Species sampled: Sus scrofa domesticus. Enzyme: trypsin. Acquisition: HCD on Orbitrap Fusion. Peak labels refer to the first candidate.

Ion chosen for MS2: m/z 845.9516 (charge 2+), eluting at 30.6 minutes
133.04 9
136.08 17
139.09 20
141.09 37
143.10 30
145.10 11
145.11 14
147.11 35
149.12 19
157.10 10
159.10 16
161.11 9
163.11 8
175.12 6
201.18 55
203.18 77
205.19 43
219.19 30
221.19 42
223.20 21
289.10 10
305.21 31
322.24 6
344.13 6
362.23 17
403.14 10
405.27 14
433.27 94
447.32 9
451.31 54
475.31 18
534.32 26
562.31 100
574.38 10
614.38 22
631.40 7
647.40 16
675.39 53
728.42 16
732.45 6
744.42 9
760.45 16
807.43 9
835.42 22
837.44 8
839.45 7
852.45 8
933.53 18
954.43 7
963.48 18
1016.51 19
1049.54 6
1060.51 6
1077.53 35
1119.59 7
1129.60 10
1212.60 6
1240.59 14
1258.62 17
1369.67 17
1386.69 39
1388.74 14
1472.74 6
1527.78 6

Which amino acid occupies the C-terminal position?
Lysine (K)

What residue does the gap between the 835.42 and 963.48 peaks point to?
The observed gap, 128.06, agrees with the residue mass of glutamine (Q), 128.06.

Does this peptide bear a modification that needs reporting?
Yep: an iTRAQ 8-plex tag on the N-terminus, carbamidomethylation on C4 and an iTRAQ 8-plex tag on K8.

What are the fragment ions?
y1 +K(+304.21) 451.31; y2 +Y 614.38; y3 +N 728.42; y5 +C(+57.02)Q 1016.51; y6 +I 1129.60; y7 +E 1258.62; b1 +(+304.21)-Q 433.27; b2 +E 562.31; b3 +I 675.39; b4 +C(+57.02) 835.42; b5 +Q 963.48; b6 +N 1077.53; b7 +Y 1240.59; y4-17 839.45; b6-17 1060.51; a1 405.27; a2 534.32; a3 647.40; a4 807.43; a6 1049.54; prec-17^2 837.44; int C(+57.02)Q 289.10; int C(+57.02)QN 403.14; C(cam) immonium 133.04; Y immonium 136.08

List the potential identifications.
(+304.21)-QEIC(+57.02)QNYK(+304.21)
Assignment confidence: very strong

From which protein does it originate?
Annexin (A0A8D1TFV6), residues 56 to 63; it is shared, with other genes numbering 40.